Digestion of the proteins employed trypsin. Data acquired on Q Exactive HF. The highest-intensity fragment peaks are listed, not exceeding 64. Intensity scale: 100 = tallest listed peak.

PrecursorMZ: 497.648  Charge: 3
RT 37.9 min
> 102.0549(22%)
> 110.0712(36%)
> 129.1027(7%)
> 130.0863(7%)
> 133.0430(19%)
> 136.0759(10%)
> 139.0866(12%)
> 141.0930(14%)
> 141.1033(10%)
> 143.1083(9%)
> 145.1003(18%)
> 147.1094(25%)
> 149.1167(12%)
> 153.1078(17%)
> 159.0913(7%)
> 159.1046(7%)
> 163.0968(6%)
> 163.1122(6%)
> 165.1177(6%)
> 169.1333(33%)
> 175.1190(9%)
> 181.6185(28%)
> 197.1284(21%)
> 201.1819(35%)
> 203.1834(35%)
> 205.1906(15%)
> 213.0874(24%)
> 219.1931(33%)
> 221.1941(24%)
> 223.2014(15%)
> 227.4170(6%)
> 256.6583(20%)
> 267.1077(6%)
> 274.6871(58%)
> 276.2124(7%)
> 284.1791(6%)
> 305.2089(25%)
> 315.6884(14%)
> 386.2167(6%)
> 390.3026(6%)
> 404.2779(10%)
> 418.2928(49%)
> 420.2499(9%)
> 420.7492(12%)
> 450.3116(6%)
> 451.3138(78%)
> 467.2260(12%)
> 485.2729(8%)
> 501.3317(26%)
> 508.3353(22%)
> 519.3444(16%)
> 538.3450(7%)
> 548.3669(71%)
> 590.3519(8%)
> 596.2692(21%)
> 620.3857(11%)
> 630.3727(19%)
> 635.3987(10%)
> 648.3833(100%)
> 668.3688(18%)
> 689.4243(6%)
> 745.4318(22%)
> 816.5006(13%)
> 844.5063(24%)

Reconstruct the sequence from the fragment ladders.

Since the precursor at m/z 497.648 has charge 3+, its neutral mass is 1489.922 Da.

Reading from the N-terminal end, the b series starts at a proton (1.007):
b1 418.2928: +417.2855 = L/I with the terminal +304.21
b2 519.3444: +101.0516 = T
b3 648.3833: +129.0389 = E
b4 745.4318: +97.0485 = P
b5 844.5063: +99.0745 = V
Step from the last b ion to MH+ less water: 628.41 = residues left unassigned

The steps fix (+304.21)-LTEPV<628.41>, where a mass stands for residues that they leave open. Read L as L or I.

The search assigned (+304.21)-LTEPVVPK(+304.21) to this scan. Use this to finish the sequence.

VPK(+304.21) weighs 628.422, for the gap of 628.41.
Total: 1489.933 Da calculated, 1489.922 Da from the precursor.

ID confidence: 99%
Assigned peaks: 102.0549 = Imm-E | 274.6871 = y2^2+ | 305.2089 = cleaved tag | 390.3026 = a1 | 418.2928 = b1 | 451.3138 = y1 | 501.3317 = b2-H2O | 519.3444 = b2 | 548.3669 = y2 | 620.3857 = a3 | 630.3727 = b3-H2O | 648.3833 = b3 | 745.4318 = b4 | 844.5063 = b5